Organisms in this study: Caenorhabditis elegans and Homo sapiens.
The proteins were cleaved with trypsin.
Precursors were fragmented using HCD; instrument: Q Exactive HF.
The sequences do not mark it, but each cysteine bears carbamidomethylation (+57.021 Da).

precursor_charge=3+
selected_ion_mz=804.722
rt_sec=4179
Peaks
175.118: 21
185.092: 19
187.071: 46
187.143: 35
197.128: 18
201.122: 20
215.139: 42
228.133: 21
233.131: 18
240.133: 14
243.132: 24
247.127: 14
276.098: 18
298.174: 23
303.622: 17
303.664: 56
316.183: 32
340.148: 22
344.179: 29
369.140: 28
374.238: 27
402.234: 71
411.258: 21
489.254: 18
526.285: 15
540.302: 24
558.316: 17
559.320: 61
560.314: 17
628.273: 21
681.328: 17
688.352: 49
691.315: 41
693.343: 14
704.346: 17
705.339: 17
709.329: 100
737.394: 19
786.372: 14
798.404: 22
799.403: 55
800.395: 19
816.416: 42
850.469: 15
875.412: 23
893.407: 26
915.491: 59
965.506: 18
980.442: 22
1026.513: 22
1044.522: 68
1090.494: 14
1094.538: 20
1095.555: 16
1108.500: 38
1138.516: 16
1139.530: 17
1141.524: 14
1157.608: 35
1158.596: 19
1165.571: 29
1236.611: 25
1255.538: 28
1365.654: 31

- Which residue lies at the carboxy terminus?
  Residue: lysine (K).

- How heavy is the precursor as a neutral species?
  The expression (m/z − 1.00728) × 3 evaluates to 2411.144 Da.

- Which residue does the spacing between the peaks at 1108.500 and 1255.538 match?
  The gap equals 147.038 and corresponds to methionine (M) with oxidation, which has a residue mass of 147.035.

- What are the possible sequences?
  {"EFRFEPSSQM[Oxidation]IEVQEGQNLK": "almost certain"}

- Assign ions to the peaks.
  y3	374.238
y5	559.320
y6	688.352
y7	816.416
y8	915.491
y9	1044.522
y10	1157.608
b5	709.329
b7	893.407
b8	980.442
b9	1108.500
b10	1255.538
b10^2	628.273
y7-H2O	798.404
y7-NH3	799.403
y9-H2O	1026.513
b5-H2O	691.315
b7-H2O	875.412
b9-H2O	1090.494
a5	681.328
internal PS	185.092
internal EG	187.071
internal IE-CO	215.139
internal VQ	228.133
internal IE	243.132
internal QM[Oxidation]	276.098

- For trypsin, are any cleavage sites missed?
  The sequence shows 1: after R3.

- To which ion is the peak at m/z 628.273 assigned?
  At m/z 628.273: b10^2, corresponding to the first 10 residues (EFRFEPSSQM), charge 2+.